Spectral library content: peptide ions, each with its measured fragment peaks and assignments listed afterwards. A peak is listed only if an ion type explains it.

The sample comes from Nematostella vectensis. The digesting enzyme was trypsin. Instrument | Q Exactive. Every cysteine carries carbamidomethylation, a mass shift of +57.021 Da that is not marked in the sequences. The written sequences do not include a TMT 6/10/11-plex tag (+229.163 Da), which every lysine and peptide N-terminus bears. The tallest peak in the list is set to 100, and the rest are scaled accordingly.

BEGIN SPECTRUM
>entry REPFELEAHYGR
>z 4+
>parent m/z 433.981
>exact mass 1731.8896
m/z	intensidade	atribuição
102.055	15	imm(E)
110.071	100	imm(H)
111.073	3	imm(H) 13C
112.087	3	imm(R-NH3)
120.081	7	imm(F)
136.075	12	imm(Y)
158.092	6	y1-NH3
175.118	16	y1
181.108	3	internal AH-CO
209.102	6	internal AH
215.113	6	y2-NH3
215.138	4	internal EL-CO
217.133	4	internal PF-CO
232.140	22	y2
243.133	2	internal EL
245.128	2	internal PF
258.160	5	b2 2+
273.133	2	internal HY-CO
301.128	2	internal HY
378.176	4	y3-NH3
386.270	8	b1
395.202	57	y3
487.317	15	a2
498.286	10	b2-NH3
532.261	38	y4
603.298	17	y5
732.339	4	y6
742.406	2	b4-NH3
759.432	8	b4
845.425	3	y7
860.479	12	a5
871.448	3	b5-NH3
888.475	48	b5
956.454	2	y8-H2O
973.563	10	a6
1001.559	22	b6
1102.606	20	a7
1130.600	56	b7
1173.645	4	a8
1201.637	16	b8
1218.584	3	y10
END SPECTRUM
Confidence in the match: 99%

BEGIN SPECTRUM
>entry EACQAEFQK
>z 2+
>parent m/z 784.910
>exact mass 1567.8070
m/z	intensidade	atribuição
101.071	2	imm(Q)
120.081	3	imm(F)
230.169	100	tag ion
232.074	2	internal AC
289.095	2	internal CQ
331.216	21	a1
359.211	44	b1
360.132	3	internal ACQ
376.274	36	y1
402.253	9	a2
430.248	24	b2
431.169	2	internal ACQA
486.322	2	y2-H2O
487.305	4	y2-NH3
489.174	2	internal CQAE
504.332	20	y2
562.283	10	a3
590.278	20	b3
651.399	33	y3
690.341	11	a4
718.336	25	b4
761.377	6	a5
762.433	2	y4-H2O
780.442	19	y4
789.372	24	b5
851.478	22	y5
890.419	8	a6
918.414	42	b6
961.524	2	y6-H2O
962.510	5	y6-NH3
979.536	8	y6
1037.488	5	a7
1065.482	18	b7
1139.567	13	y7
1165.547	3	a8
1193.541	15	b8
1210.603	21	y8
END SPECTRUM
Confidence in the match: 99%

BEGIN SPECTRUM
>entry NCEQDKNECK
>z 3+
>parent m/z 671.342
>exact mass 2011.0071
m/z	intensidade	atribuição
230.169	100	tag ion
316.217	3	a1
344.211	15	b1
376.273	13	y1
476.247	3	a2
504.241	8	b2
536.305	16	y2
605.290	5	a3
633.283	13	b3
665.341	19	y3
674.336	9	b7 2+
761.339	6	b4
779.389	10	y4
876.368	45	b5
1136.646	80	y5
1233.625	7	b6
1361.721	3	y7-H2O
1379.726	8	y7
1448.715	3	a8
1476.708	12	b8
1508.773	6	y8
1636.733	5	b9
1668.801	14	y9
END SPECTRUM
Confidence in the match: 99%

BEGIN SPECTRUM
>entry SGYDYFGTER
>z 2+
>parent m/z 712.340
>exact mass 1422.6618
m/z	intensidade	atribuição
102.055	4	imm(E)
112.087	14	imm(R-NH3)
120.081	20	imm(F)
136.075	15	imm(Y)
158.092	9	y1-NH3
175.119	53	y1
230.170	100	tag ion
287.135	4	y2-NH3
289.207	6	a1
304.161	4	y2
317.202	7	b1
336.120	3	internal GYD
388.182	3	y3-NH3
445.204	5	y4-NH3
462.229	4	y4
509.291	4	a3
537.285	5	b3
592.271	3	y5-NH3
609.297	4	y5
652.312	52	b4
703.330	9	p-H2O 2+
772.360	41	y6
787.380	4	a5
815.374	22	b5
887.388	3	y7
934.444	5	a6
962.445	10	b6
1019.464	8	b7
1107.471	8	y9
1120.512	4	b8
END SPECTRUM
Confidence in the match: 99%